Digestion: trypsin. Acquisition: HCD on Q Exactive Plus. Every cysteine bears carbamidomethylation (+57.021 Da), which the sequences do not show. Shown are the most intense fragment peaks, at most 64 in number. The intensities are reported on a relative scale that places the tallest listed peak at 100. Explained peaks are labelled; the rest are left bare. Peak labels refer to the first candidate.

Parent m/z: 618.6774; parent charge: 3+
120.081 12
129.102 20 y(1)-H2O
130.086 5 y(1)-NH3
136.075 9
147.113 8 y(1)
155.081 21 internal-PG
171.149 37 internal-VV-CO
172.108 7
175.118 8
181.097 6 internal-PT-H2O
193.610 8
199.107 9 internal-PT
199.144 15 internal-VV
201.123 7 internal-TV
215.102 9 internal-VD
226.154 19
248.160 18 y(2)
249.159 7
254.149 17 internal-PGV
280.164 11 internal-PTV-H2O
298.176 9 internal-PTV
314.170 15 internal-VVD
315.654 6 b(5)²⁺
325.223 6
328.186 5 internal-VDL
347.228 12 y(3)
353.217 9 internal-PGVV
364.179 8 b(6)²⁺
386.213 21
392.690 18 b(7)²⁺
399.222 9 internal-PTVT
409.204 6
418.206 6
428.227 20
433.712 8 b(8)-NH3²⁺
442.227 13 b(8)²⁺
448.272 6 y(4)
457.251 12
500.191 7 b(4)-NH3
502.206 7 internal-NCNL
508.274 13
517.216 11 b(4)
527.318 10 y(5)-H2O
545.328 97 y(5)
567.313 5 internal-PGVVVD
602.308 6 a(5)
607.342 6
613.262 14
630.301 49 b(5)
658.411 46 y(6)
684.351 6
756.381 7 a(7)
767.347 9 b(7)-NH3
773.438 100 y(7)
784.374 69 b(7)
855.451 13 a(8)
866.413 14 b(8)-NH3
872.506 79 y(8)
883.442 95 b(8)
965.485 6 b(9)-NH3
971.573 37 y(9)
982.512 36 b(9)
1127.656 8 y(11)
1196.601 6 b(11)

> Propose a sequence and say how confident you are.
KNCNLPGVVVDLPTVTK (very high, 99%)

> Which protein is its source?
Pyruvate kinase (AXG93_626s1010, A0A176W228), residues 319 to 335 (shared; other genes: 2).

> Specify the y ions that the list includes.
y1, y2, y3, y4, y5, y6, y7, y8, y9 and y11.

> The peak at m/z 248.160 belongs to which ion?
The signal at m/z 248.160 is annotated y(2): the last 2 residues (TK), charge 1+.